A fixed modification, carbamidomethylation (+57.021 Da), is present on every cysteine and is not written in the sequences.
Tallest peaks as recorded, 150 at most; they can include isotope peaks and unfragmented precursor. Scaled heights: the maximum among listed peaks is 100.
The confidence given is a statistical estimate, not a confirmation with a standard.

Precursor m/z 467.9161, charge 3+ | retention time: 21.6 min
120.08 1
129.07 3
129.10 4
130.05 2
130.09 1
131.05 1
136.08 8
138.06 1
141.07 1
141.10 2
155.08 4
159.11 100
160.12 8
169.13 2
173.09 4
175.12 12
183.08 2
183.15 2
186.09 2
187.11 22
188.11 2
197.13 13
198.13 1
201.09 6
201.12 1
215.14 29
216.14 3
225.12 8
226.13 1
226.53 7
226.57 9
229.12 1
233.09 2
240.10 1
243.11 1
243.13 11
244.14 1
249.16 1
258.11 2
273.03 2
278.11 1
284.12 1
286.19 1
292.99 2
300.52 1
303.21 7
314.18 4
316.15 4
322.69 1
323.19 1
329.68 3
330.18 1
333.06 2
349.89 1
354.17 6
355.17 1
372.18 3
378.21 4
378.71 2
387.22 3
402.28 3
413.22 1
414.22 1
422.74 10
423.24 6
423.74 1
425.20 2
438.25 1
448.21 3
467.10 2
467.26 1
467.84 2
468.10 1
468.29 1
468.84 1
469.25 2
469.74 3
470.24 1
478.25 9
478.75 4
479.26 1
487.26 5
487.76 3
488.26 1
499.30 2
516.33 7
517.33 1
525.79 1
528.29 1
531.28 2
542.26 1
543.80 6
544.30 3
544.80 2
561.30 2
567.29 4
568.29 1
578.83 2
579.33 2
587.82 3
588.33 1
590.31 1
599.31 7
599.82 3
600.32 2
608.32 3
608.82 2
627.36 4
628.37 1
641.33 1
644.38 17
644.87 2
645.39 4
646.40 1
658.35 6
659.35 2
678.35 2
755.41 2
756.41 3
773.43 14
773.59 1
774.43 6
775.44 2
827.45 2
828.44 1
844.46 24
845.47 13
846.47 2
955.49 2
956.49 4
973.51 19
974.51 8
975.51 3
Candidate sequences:
- SVELEAEQNVKR, probability 99%
Mods: none | Calculated mass: 1400.7260 Da | Precursor error: +0.4 ppm | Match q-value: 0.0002 | Protein match: Beta-mannosidase B (FOMPIDRAFT_49536, S8EJV5) | Location: 422-433 | Observed mass: 1400.726 Da | Residues the ladder does not order: S1-V2
Assigned peaks: 175.12 (y1) | 303.21 (y2) | 402.28 (y3) | 516.33 (y4) | 644.38 (y5) | 322.69 (y5^2) | 773.43 (y6) | 387.22 (y6^2) | 844.46 (y7) | 422.74 (y7^2) | 973.51 (y8) | 487.26 (y8^2) | 543.80 (y9^2) | 608.32 (y10^2) | 187.11 (b2) | 316.15 (b3) | 286.19 (y2-NH3) | 499.30 (y4-NH3) | 627.36 (y5-NH3) | 314.18 (y5-NH3^2) | 755.41 (y6-H2O) | 756.41 (y6-NH3) | 378.21 (y6-H2O^2) | 414.22 (y7-NH3^2) | 955.49 (y8-H2O) | 956.49 (y8-NH3) | 478.25 (y8-H2O^2) | 599.31 (y10-H2O^2) | 159.11 (a2) | 173.09 (int EA-CO) | 183.08 (int EA-H2O) | 201.09 (int EA) | 201.12 (int VE-CO) | 215.14 (int EL-CO) | 225.12 (int EL-H2O) | 229.12 (int VE) | 240.10 (int EQ-H2O) | 243.11 (int QN) | 243.13 (int EL) | 258.11 (int EQ) | 354.17 (int ELE-H2O) | 372.18 (int ELE) | 160.12 (a2 M+1) | 188.11 (b2 M+1) | 216.14 (int EL-CO M+1) | 226.13 (int EL-H2O M+1) | 244.14 (int EL M+1) | 323.19 (y5^2 M+1) | 355.17 (int ELE-H2O M+1) | 423.24 (y7^2 M+1) | 423.74 (y7^2 M+2) | 487.76 (y8^2 M+1) | 488.26 (y8^2 M+2) | 517.33 (y4 M+1) | 544.30 (y9^2 M+1) | 544.80 (y9^2 M+2) | 599.82 (y10-H2O^2 M+1) | 600.32 (y10-H2O^2 M+2) | 608.82 (y10^2 M+1) | 645.39 (y5 M+1) | 774.43 (y6 M+1) | 775.44 (y6 M+2) | 845.47 (y7 M+1) | 846.47 (y7 M+2) | 974.51 (y8 M+1) | 975.51 (y8 M+2)

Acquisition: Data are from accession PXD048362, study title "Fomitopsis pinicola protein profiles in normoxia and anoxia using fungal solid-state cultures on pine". Organism(s): Fomitopsis pinicola. Protease for the digest: trypsin. The mass spectrometer used for acquisition was Orbitrap Exploris 480.